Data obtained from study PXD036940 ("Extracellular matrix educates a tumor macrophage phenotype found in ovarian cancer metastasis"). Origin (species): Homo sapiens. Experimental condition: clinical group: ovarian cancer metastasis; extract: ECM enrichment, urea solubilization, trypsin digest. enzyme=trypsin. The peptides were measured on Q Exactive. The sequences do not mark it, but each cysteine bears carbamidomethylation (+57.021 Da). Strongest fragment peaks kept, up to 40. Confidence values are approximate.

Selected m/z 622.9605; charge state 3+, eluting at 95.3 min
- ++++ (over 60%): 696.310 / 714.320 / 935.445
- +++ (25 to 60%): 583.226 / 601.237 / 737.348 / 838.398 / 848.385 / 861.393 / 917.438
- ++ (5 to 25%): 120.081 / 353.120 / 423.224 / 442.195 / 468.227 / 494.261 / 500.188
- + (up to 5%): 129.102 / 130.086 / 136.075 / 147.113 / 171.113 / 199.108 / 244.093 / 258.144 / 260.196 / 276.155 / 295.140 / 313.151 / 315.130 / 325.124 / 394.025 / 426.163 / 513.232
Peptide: (carb)-DGHFTLFAPTNEAFEK
Certainty: strong
Mods: carbamylation on the N-terminus; Precursor error: +0.7 ppm; Cleavages seen: 12 of 15; Species: Homo sapiens; Residues whose order the peaks leave open: D1-H3, N11-E12
Peak identities: 935.445 is y(8), 696.310 is b(6)-H2O, 714.320 is b(6), 601.237 is b(5), 838.398 is y(7), 583.226 is b(5)-H2O, 861.393 is b(7), 737.348 is y(6), 917.438 is y(8)-H2O, 468.227 is y(8)++, 500.188 is b(4), 353.120 is b(3), 494.261 is y(4), 120.081 is Imm-F, 423.224 is y(3), 442.195 is internal PTNE, 513.232 is internal PTNEA, 325.124 is a(3), 315.130 is internal NEA, 313.151 is internal PTN, 147.113 is y(1), 199.108 is internal PT, 171.113 is internal PT-CO, 258.144 is y(2)-H2O, 276.155 is y(2), 244.093 is internal NE, 129.102 is y(1)-H2O, 295.140 is internal PTN-H2O, 130.086 is y(1)-NH3